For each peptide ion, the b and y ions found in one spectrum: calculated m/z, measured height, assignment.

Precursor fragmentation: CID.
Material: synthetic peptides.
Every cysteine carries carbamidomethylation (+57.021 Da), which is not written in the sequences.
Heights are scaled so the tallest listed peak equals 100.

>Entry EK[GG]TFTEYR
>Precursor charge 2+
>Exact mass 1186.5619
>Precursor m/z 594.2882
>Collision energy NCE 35
m_z 175.119; I 8.00; id y1
m_z 284.640; I 1.00; id y4++
m_z 338.182; I 64.01; id y2
m_z 361.179; I 1.00; id b5++
m_z 372.188; I 20.00; id b2
m_z 408.698; I 1.00; id y6++
m_z 425.701; I 4.00; id b6++
m_z 467.225; I 33.01; id y3
m_z 473.235; I 11.00; id b3
m_z 507.232; I 2.00; id b7++
m_z 529.767; I 13.00; id y7++
m_z 568.273; I 62.01; id y4
m_z 620.304; I 2.00; id b4
m_z 715.341; I 45.00; id y5
m_z 721.352; I 4.00; id b5
m_z 816.389; I 100.00; id y6
m_z 850.394; I 8.00; id b6
m_z 1013.457; I 6.00; id b7
m_z 1058.526; I 2.00; id y7
$$$$

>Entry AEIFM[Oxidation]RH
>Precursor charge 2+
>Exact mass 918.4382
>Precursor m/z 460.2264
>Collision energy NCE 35
m_z 156.077; I 17.00; id y1
m_z 201.087; I 33.01; id b2
m_z 303.644; I 7.00; id y4++
m_z 312.178; I 8.00; id y2
m_z 314.171; I 12.00; id b3
m_z 360.187; I 100.00; id y5++
m_z 382.692; I 2.00; id b6++
m_z 424.708; I 15.00; id y6++
m_z 606.282; I 60.01; id y4
m_z 608.275; I 2.00; id b5
m_z 719.366; I 28.00; id y5
m_z 764.376; I 25.00; id b6
$$$$

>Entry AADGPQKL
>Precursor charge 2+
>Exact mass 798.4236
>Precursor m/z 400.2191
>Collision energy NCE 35
m_z 132.102; I 10.00; id y1
m_z 143.081; I 30.00; id b2
m_z 243.158; I 2.00; id y4++
m_z 258.108; I 21.00; id b3
m_z 260.197; I 35.01; id y2
m_z 315.130; I 15.00; id b4
m_z 329.182; I 38.99; id y6++
m_z 334.672; I 20.00; id b7++
m_z 364.701; I 8.00; id y7++
m_z 388.255; I 8.00; id y3
m_z 412.183; I 1.00; id b5
m_z 485.308; I 26.00; id y4
m_z 540.241; I 21.00; id b6
m_z 542.330; I 31.01; id y5
m_z 657.357; I 100.00; id y6
m_z 668.336; I 37.01; id b7
m_z 728.394; I 4.00; id y7
$$$$

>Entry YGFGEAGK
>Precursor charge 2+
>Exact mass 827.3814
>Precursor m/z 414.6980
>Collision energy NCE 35
m_z 147.113; I 2.00; id y1
m_z 204.134; I 6.00; id y2
m_z 221.092; I 45.00; id b2
m_z 275.171; I 15.00; id y3
m_z 304.656; I 12.00; id y6++
m_z 368.160; I 15.00; id b3
m_z 404.214; I 4.00; id y4
m_z 461.235; I 56.01; id y5
m_z 554.225; I 4.00; id b5
m_z 608.304; I 100.00; id y6
m_z 625.262; I 2.00; id b6
m_z 665.325; I 62.99; id y7
$$$$

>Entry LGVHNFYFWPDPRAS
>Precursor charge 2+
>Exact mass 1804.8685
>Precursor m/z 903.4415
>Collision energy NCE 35
m_z 407.240; I 2.00; id b4
m_z 430.241; I 100.00; id y4
m_z 521.283; I 2.00; id b5
m_z 642.321; I 10.00; id y6
m_z 643.304; I 4.00; id y10++
m_z 668.352; I 5.00; id b6
m_z 700.325; I 1.00; id y11++
m_z 768.855; I 7.00; id y12++
m_z 815.402; I 4.00; id b13++
m_z 828.400; I 13.00; id y7
m_z 831.415; I 7.00; id b7
m_z 850.920; I 4.00; id b14++
m_z 975.468; I 8.00; id y8
m_z 978.483; I 14.00; id b8
m_z 1138.532; I 7.00; id y9
m_z 1164.562; I 26.00; id b9
m_z 1285.600; I 5.00; id y10
m_z 1376.642; I 75.98; id b11
m_z 1399.643; I 5.00; id y11
$$$$